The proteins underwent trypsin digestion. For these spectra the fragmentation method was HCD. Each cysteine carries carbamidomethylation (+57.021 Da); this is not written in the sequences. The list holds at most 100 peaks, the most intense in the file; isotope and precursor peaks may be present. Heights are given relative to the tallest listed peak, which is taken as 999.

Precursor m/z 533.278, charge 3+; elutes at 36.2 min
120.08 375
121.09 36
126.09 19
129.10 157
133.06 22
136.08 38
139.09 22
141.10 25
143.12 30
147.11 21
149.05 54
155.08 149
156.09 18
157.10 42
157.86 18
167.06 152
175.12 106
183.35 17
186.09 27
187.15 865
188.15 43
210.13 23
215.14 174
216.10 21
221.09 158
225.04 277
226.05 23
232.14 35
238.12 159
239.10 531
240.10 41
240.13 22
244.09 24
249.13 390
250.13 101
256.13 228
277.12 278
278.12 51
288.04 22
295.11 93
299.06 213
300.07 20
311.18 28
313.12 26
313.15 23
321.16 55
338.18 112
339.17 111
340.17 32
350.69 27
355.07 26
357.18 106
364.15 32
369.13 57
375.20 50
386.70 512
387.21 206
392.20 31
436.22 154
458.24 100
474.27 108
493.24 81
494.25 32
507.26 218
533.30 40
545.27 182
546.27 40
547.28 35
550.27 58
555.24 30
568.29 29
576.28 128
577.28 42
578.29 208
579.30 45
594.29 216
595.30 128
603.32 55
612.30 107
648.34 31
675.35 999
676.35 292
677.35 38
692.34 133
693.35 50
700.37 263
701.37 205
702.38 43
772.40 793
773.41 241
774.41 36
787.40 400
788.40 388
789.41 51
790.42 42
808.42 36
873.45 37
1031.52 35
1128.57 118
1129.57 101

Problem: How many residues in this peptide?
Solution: Residues: 17.

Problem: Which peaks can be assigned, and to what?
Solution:
m/z 175.12: y1
m/z 436.22: y4
m/z 507.26: y5
m/z 578.29: y6
m/z 675.35: y7
m/z 338.18: y7²⁺
m/z 772.40: y8
m/z 386.70: y8²⁺
m/z 873.45: y9
m/z 1031.52: y11
m/z 1128.57: y12
m/z 215.14: b2
m/z 808.42: b9-H2O
m/z 187.15: a2
m/z 155.08: internal PG
m/z 238.12: internal PGT-H2O
m/z 240.13: internal PAA
m/z 256.13: internal PGT
m/z 313.15: internal GTPG
m/z 357.18: internal TPGT
m/z 156.09: internal PG+i
m/z 188.15: a2+i
m/z 387.21: y8²⁺+i
m/z 579.30: y6+i
m/z 676.35: y7+i
m/z 677.35: y7+2i
m/z 773.41: y8+i
m/z 774.41: y8+2i
m/z 1129.57: y12+i

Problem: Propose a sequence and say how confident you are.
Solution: TLPGTPGTTPPAASSSR (very high)